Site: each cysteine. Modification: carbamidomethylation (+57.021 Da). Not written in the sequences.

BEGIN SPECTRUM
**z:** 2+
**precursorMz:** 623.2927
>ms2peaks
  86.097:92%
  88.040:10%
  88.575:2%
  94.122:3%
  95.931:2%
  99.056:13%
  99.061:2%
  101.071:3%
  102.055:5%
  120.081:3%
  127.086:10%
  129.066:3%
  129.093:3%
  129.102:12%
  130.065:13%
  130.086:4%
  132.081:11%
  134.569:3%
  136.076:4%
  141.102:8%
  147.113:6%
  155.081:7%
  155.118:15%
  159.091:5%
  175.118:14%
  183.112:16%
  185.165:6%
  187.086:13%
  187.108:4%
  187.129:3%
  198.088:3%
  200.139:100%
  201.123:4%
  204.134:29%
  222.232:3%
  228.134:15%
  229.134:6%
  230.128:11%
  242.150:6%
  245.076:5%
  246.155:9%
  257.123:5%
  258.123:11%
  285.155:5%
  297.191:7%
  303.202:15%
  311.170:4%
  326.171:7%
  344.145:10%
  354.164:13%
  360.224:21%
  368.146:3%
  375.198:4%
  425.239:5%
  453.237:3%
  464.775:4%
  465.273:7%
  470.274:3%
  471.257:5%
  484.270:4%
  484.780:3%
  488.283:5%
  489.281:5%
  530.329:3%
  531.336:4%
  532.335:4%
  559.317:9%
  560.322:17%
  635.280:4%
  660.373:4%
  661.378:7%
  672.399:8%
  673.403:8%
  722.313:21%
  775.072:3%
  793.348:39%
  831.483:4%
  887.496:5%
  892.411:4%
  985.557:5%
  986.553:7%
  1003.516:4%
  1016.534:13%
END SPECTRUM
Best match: [Gln->pyro-Glu]-QELVASMEEAR (almost certain, 99%)
Chemical formula: C51H84N14O20S | Calculated monoisotopic mass: 1244.5707 Da | Matched intensity: 28% | Bonds covered: 7 of 10 | Residues the ladder does not order: Q1-L3, M7-E8
Fragment annotation: 175.118: y1+ +R; 246.155: y2+ +A; 375.198: y3+ +E; 635.280: y5+ +ME; 722.313: y6+ +S; 793.348: y7+ +A; 892.411: y8+ +V; 354.164: b3+ +[Gln->pyro-Glu]-QEL; 453.237: b4+ +V; 326.171: a3+; 425.239: a4+; 86.097: imm L/I; 101.071: imm Q; 102.055: imm E

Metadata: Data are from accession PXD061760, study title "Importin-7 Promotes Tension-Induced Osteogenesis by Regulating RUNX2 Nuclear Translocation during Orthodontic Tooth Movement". The material is from Rattus norvegicus. The digesting enzyme was trypsin. Instrument = Q Exactive. The peak lists were processed by MaxQuant, which moves fragments of known charge to their 1+ m/z.